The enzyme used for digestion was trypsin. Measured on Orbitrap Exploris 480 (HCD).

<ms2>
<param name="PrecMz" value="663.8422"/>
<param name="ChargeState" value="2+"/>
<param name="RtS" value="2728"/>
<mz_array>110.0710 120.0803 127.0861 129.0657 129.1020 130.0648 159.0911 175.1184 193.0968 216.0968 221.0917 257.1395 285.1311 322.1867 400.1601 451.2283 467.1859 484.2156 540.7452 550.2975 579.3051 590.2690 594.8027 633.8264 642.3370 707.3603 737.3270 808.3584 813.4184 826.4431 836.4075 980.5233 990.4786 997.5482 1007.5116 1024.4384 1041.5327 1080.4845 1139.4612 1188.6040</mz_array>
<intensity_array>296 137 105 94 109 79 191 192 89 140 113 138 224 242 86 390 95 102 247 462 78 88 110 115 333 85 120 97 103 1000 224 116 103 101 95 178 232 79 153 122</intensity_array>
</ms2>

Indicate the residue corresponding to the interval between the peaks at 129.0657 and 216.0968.
The residue mass of serine (S) is 87.0320, which matches the gap of 87.0311.

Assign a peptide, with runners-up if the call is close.
GASNK[Carbamyl]YLVEFR [fairly high, 90%]

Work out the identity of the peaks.
imm F 120.0803; b2 129.0657; y1 175.1184; b3 216.0968; y2 322.1867; y3 451.2283; b5-NH3 484.2156; y4 550.2975; y6 826.4431; y7-NH3 980.5233; y7 997.5482

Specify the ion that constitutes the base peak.
Ion y6 is the peak at m/z 826.4431: the last 6 residues (YLVEFR), charge 1+.

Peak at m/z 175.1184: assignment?
The ion y1 accounts for m/z 175.1184: the last residue (R), charge 1+.

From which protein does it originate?
Proteasomal ubiquitin receptor ADRM1 (ADRM1, Q16186), residues 17 to 27.